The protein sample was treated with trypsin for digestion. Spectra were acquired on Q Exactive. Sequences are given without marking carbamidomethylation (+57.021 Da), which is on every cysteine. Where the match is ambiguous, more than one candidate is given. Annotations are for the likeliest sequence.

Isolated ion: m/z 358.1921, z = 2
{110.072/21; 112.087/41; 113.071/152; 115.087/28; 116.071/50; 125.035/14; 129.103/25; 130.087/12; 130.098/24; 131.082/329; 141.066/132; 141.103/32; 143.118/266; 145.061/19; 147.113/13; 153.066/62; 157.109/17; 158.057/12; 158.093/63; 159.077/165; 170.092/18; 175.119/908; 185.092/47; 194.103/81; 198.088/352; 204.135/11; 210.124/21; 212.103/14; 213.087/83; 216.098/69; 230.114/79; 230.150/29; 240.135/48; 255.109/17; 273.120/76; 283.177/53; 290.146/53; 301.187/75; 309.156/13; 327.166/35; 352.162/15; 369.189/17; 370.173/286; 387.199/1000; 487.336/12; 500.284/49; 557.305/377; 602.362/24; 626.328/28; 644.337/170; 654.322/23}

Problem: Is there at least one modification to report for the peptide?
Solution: No.

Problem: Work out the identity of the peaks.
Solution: y(3) (387.199), y(1) (175.119), y(5) (557.305), b(3)-H2O (198.088), a(2) (131.082), y(3)-NH3 (370.173), y(6) (644.337), b(2) (159.077), b(2)-H2O (141.066), internal-PD (213.087), y(2)-NH3 (273.120), b(3) (216.098), y(1)-NH3 (158.093), y(2) (290.146), y(4) (500.284), internal-PD-CO (185.092), immonium R-NH3 (112.087), y(6)-H2O (626.328), internal-SG (145.061), y(1)-H2O (157.109), y(3)-H2O (369.189)

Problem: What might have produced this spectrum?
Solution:
#1 ASGIPDR, 0.99

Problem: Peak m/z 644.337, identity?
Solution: The ion y(6) accounts for m/z 644.337: the last 6 residues (SGIPDR), charge 1+.